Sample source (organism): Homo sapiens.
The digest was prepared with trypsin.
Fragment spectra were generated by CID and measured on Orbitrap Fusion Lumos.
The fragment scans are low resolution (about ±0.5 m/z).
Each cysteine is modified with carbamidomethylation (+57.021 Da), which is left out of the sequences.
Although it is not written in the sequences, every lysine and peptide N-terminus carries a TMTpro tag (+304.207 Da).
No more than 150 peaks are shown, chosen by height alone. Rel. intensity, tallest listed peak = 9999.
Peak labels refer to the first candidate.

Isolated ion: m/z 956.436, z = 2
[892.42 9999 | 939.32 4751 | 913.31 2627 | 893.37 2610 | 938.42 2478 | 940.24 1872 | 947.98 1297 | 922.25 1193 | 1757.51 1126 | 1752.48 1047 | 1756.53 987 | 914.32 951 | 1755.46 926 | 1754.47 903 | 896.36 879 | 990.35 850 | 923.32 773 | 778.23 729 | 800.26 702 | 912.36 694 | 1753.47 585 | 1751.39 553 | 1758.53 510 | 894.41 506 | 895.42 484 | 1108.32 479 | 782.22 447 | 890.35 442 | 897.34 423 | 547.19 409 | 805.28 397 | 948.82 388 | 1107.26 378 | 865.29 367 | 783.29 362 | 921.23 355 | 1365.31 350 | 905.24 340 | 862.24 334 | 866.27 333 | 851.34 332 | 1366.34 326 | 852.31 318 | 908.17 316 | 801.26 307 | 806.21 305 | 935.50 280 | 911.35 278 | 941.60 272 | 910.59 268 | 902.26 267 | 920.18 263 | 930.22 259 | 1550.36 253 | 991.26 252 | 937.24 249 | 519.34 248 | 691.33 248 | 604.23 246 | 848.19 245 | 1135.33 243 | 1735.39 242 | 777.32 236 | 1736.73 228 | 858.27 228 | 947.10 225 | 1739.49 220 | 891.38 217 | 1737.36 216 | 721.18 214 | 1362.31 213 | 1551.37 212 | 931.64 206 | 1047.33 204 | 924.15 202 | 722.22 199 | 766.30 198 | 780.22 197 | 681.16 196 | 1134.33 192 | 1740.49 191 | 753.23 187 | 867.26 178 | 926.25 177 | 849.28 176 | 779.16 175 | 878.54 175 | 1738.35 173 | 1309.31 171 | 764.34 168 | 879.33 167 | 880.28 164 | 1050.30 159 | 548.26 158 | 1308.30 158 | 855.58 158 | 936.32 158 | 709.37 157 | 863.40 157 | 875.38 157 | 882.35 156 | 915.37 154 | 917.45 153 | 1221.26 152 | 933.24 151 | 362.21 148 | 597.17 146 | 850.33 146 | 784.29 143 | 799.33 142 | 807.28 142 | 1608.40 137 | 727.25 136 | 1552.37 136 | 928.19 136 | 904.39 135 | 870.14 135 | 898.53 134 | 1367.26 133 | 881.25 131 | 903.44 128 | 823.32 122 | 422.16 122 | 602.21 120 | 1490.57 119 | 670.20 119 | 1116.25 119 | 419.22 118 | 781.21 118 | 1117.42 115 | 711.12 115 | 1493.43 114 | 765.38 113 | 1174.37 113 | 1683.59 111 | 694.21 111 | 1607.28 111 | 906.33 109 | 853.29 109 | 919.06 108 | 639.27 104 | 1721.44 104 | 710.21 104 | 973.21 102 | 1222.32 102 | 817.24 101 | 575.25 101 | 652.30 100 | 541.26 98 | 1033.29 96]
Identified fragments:
721.18 y6
778.23 y7
865.29 y8
922.25 y9
1107.26 y11
1365.31 y14
547.19 b3
604.23 b4
691.33 b5
805.28 b6
862.24 b7
990.35 b8
1047.33 b9
848.19 y8-NH3
905.24 y9-NH3
519.34 a3
777.32 a6
548.26 b3 13C
779.16 y7 13C
863.40 b7 13C
906.33 y9-NH3 13C
923.32 y9 13C
991.26 b8 13C
1366.34 y14 13C
Possible peptides: {"GGQGSNGQGSGGNQCSR": 0.90}
Cleavages seen: 9 of 16
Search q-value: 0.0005
Taxon: Homo sapiens
Neutral mass: 1910.857 Da
Residues whose order the peaks leave open: G1-Q3, G12-R17